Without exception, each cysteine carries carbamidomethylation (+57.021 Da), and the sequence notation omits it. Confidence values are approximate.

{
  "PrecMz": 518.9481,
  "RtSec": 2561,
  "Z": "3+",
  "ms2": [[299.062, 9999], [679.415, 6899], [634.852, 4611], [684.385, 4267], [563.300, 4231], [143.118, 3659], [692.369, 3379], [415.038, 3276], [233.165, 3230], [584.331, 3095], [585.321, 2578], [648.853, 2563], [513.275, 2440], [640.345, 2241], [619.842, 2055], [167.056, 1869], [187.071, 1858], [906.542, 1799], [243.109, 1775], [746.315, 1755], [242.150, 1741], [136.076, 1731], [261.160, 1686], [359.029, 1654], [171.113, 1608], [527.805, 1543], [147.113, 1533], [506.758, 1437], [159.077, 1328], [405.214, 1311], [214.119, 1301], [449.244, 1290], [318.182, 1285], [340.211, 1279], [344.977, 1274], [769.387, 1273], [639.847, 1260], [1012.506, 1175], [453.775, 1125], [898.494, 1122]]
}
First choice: (+43.01)-KSEGGFGGLGSLFKK
Posterior probability: 20%
Alternatives: K(+43.01)SEGGFGGLGSLFKK 15%
Ion assignments for the leading candidate: 147.11 y1 +K; 679.42 y6; 340.21 y6++; 906.54 y9 +GGL; 453.78 y9++; 584.33 y12++ +GGF; 648.85 y13++ +E; 692.37 y14++ +S; 639.85 y13-H2O++; 640.35 y13-NH3++; 746.32 b8-NH3; 513.28 precursor-NH3+++; 405.21 internal GSLF

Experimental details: The material is from Arabidopsis thaliana. The sample: material: whole seedlings; time: 11 days old. Digestion: trypsin. Instrument used: Orbitrap Fusion Lumos. Fragmentation used: HCD.